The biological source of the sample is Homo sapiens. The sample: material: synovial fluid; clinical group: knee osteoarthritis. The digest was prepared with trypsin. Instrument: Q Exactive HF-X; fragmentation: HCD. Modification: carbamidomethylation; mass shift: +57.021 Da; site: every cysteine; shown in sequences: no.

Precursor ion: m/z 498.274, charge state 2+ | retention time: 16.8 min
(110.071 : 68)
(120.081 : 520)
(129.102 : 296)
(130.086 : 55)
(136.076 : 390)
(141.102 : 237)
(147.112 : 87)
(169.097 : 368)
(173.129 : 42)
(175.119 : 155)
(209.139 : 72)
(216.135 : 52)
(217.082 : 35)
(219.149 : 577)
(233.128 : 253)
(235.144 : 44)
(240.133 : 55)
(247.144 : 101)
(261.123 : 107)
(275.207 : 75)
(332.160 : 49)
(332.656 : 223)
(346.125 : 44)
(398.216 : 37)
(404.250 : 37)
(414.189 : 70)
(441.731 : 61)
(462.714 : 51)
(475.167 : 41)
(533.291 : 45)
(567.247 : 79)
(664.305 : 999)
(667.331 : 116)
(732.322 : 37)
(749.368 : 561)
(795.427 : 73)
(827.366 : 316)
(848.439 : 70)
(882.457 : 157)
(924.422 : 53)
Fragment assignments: 147.11 is y1+ +K | 667.33 is y5+ | 795.43 is y6+ +K | 398.22 is y6++ | 882.46 is y7+ +S | 441.73 is y7++ | 129.10 is y1-H2O+ | 130.09 is y1-NH3+ | 173.13 is a2+ | 136.08 is immonium Y
Interpretation: ISKYELDK (likely)
Observed mass: 994.533 Da